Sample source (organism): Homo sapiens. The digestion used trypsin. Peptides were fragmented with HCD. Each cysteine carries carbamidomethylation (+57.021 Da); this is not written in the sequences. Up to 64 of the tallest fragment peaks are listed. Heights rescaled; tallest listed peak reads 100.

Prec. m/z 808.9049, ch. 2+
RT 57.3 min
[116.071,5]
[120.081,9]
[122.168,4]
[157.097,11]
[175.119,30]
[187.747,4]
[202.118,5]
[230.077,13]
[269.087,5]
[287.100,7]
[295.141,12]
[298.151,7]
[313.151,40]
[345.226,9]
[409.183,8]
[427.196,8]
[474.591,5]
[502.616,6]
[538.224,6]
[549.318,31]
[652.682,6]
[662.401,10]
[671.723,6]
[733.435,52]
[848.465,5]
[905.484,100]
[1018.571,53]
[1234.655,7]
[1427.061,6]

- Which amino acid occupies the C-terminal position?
  Arginine, symbol R.

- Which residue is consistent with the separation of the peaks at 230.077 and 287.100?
  Between the peaks lies a gap of 57.023, matching glycine (G), for which the residue mass is 57.021.

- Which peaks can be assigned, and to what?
  175.119 [y1], 345.226 [y3], 549.318 [y5], 662.401 [y6], 733.435 [y7], 848.465 [y8], 905.484 [y9], 1018.571 [y10], 230.077 [b2], 287.100 [b3], 269.087 [b3-H2O], 295.141 [int. PSQ-H2O], 313.151 [int. PSQ], 120.081 [imm. F]

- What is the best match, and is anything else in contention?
  (carb)-EGGPSQIGDALGFAVR
Assignment confidence: 0.99

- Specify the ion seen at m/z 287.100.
  m/z 287.100 represents b3, namely the first 3 residues (EGG), charge 1+.

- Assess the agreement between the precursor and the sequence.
  The theoretical value, m/z 808.9050, yields a relative error of -0.1 ppm.